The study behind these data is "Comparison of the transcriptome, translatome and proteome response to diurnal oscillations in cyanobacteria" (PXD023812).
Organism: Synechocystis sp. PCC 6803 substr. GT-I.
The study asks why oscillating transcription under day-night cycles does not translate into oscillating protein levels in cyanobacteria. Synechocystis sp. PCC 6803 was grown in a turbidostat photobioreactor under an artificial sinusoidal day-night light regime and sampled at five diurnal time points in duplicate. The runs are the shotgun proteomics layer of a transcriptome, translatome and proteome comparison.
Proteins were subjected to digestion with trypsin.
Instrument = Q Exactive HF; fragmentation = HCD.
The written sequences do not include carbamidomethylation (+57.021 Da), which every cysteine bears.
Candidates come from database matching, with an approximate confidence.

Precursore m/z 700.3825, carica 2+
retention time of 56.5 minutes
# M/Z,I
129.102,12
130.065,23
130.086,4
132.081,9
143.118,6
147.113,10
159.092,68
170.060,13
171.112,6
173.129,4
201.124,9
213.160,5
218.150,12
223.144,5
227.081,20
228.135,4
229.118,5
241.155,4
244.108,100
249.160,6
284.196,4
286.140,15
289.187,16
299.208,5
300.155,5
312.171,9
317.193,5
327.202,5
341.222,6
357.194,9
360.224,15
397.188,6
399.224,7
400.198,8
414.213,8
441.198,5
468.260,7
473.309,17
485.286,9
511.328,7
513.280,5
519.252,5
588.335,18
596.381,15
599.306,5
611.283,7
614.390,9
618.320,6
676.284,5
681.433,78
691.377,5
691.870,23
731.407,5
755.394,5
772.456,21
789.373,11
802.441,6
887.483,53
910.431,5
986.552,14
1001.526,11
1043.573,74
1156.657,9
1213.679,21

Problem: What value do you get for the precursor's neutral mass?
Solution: 1398.750 Da, found by subtracting 1.00728 from the m/z and multiplying the difference by 2.

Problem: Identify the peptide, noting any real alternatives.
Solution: WGIGVDAIDLAAAK, 0.99

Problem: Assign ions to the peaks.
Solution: 129.102 y1-H2O, 130.086 y1-NH3, 143.118 int. GI-CO, 147.113 y1, 159.092 imm. W, 171.112 int. GI, 201.124 y2-NH3, 218.150 y2, 228.135 int. GIG, 229.118 int. ID, 244.108 b2, 286.140 int. VDA, 289.187 y3, 300.155 int. DAI, 327.202 int. GIGV, 357.194 b3, 360.224 y4, 399.224 int. VDAI, 414.213 b4, 473.309 y5, 485.286 a5, 513.280 b5, 588.335 y6, 691.377 precursor-H2O++, 691.870 precursor-NH3++, 772.456 y8, 887.483 y9, 986.552 y10, 1043.573 y11, 1156.657 y12, 1213.679 y13